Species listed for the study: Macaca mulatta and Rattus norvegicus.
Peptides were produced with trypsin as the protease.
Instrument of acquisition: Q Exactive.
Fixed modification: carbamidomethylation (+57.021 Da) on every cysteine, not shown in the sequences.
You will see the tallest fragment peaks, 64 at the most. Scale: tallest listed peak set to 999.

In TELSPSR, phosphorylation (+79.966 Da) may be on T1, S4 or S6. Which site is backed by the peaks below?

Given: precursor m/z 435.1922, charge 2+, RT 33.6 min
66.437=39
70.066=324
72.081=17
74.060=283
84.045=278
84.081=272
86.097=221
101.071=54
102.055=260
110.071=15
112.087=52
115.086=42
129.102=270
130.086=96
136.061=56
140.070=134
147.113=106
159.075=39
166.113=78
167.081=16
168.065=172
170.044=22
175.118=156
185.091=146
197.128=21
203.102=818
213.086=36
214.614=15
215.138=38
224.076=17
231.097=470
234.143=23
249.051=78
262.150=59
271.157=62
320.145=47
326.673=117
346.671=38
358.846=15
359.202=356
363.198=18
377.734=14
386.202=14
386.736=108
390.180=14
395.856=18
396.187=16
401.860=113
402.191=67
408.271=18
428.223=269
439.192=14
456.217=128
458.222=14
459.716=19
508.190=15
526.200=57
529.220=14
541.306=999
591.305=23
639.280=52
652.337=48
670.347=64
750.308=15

Judged by y2 at 262.150 and y3 at 359.202, the fit is to S4 and not to S6. Modification at S4 explains b2 at 231.097, y4 at 526.200 and y5 at 639.280; modification at T1 does not. It sits on S4: TELS[+79.9663]PSR.

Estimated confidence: secure
Fragment matches:
- 70.066: immonium P
- 74.060: a1
- 84.045: immonium E-H2O
- 86.097: immonium L/I
- 102.055: immonium E
- 112.087: immonium R-NH3
- 167.081: PS-H2O internal
- 175.118: y1
- 185.091: PS internal
- 203.102: a2
- 213.086: b2-H2O
- 214.614: y4-H3PO4++
- 231.097: b2
- 262.150: y2
- 271.157: y5-H3PO4++
- 320.145: y5++
- 359.202: y3
- 386.202: precursor-H3PO4++
- 428.223: y4-H3PO4
- 508.190: y4-H2O
- 526.200: y4
- 541.306: y5-H3PO4
- 639.280: y5
- 670.347: y6-H3PO4
- 750.308: y6-H2O